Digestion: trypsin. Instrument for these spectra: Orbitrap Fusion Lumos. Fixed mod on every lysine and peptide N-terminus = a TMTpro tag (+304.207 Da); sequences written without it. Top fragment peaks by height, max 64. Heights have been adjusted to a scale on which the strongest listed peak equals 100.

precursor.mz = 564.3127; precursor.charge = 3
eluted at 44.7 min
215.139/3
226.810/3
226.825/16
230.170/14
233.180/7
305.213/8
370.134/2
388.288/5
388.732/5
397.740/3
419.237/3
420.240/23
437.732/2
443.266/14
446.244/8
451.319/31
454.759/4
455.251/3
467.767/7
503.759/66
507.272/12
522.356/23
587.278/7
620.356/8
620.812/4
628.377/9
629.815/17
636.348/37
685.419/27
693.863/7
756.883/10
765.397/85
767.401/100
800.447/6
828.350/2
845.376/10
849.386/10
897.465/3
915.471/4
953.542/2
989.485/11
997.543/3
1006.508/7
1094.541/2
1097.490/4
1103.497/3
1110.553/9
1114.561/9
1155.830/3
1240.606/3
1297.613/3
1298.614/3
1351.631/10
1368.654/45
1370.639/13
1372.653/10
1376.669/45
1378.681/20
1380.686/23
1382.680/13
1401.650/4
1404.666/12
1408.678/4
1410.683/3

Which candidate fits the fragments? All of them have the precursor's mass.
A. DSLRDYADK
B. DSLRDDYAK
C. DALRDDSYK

The answer is B, DSLRDDYAK.

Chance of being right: 0.99
Marked peaks: 305.21 cleaved tag | 388.73 b4^2 | 420.24 b1 | 437.73 b5-NH3^2 | 446.24 b5^2 | 451.32 y1 | 503.76 b6^2 | 507.27 b2 | 522.36 y2 | 620.36 b3 | 620.81 b8^2 | 636.35 y8^2 | 685.42 y3 | 800.45 y4 | 897.47 y5-H2O | 915.47 y5 | 989.49 b6-NH3 | 1006.51 b6 | 1240.61 b8